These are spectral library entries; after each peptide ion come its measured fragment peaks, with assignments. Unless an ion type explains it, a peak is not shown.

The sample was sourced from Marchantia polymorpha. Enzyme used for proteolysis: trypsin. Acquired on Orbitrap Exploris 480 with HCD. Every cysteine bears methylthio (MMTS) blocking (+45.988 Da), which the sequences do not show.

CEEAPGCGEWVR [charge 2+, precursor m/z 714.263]
122.009 7 a1
155.081 7 int PG
159.091 9 imm(W)
173.092 5 int EA-28
175.119 9 y1
201.087 4 int EA
251.051 32 a2
279.046 47 b2
408.089 24 b3
460.268 4 y3
475.204 21 y8^2
490.142 4 int PGCGE
646.330 7 y5
795.326 7 y6
852.347 20 y7
932.370 5 y8-17
949.401 100 y8
1020.437 15 y9
1149.480 9 y10
How sure: very high

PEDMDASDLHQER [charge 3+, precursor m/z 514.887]
175.119 73 y1
199.107 95 a2
219.079 54 int DM-28
227.102 37 b2
245.076 34 int ED
247.074 36 int DM
285.143 70 y4^2
304.161 16 y2
341.684 34 y5^2
342.129 54 b3
362.101 34 int DMD
432.219 99 y3
442.713 19 y7^2
478.232 21 y8^2
535.746 25 y9^2
569.278 100 y4
588.196 27 b5
682.361 71 y5
797.388 49 y6
861.292 19 b8
884.421 79 y7
955.457 51 y8
1070.486 65 y9
How sure: very high